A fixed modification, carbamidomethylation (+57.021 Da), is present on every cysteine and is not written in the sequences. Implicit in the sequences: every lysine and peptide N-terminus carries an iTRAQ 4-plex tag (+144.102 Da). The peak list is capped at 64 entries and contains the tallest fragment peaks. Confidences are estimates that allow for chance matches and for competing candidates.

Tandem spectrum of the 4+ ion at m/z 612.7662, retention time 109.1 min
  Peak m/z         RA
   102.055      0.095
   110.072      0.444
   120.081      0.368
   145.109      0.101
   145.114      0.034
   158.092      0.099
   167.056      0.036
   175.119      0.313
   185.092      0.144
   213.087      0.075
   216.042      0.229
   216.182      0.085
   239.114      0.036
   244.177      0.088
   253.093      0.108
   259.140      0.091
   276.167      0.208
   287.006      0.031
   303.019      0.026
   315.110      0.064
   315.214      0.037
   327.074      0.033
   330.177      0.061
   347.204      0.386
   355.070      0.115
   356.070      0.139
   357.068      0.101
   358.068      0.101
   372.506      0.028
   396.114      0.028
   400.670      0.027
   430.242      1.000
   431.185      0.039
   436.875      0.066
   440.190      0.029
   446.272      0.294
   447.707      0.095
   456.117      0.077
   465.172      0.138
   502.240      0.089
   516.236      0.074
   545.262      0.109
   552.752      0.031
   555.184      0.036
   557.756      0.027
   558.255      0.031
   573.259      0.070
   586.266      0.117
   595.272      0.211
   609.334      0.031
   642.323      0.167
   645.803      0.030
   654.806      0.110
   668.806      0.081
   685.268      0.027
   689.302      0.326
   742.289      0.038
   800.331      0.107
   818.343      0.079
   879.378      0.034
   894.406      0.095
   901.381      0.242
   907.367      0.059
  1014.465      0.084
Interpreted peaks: 175.119 (y(1) +R), 276.167 (y(2) +T), 347.204 (y(3) +A), 446.272 (y(4) +V), 689.302 (y(5) +Y(ph)), 818.343 (y(6) +E), 244.177 (b(1) +V), 315.214 (b(2) +A), 430.242 (b(3) +D), 642.323 (b(5) +PD), 894.406 (b(7) +HD), 447.707 (b(7)²⁺), 516.236 (b(8)²⁺ +H), 595.272 (b(10)²⁺ +TG), 668.806 (b(11)²⁺ +F), 158.092 (y(1)-NH3), 259.140 (y(2)-NH3), 330.177 (y(3)-NH3), 800.331 (y(6)-H2O), 400.670 (y(6)-H2O²⁺), 901.381 (y(7)-H3PO4), 1014.465 (y(8)-H3PO4), 557.756 (b(9)-H2O²⁺), 586.266 (b(10)-H2O²⁺), 216.182 (a(1)), 185.092 (internal DP-CO), 213.087 (internal DP), 239.114 (internal HT), 253.093 (internal DH), 465.172 (internal DPDH), 102.055 (immonium E), 110.072 (immonium H), 120.081 (immonium F), 216.042 (immonium Y(ph)), 145.109 (whole tag), 558.255 (b(9)-H2O²⁺ M+1)
Top candidate: VADPDHDHTGFLT(ph)EY(ph)VATR (0.98)
PTMs: phosphorylation on T13 and phosphorylation on Y15 | Chemical formula: C98[13C]3H152N27[15N]O39P2 | Calculated monoisotopic mass: 2447.0318 Da | Cleavages seen: 14 of 18 | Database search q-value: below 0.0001

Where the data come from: Sampled organism(s): Mus musculus. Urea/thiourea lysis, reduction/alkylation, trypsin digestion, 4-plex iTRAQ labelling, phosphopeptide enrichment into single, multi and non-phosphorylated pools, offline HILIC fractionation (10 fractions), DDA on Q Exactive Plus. Experimental condition: material: primary astrocytes; extract: singly phosphorylated peptides; fraction: 2. Peptides were generated by digestion with trypsin.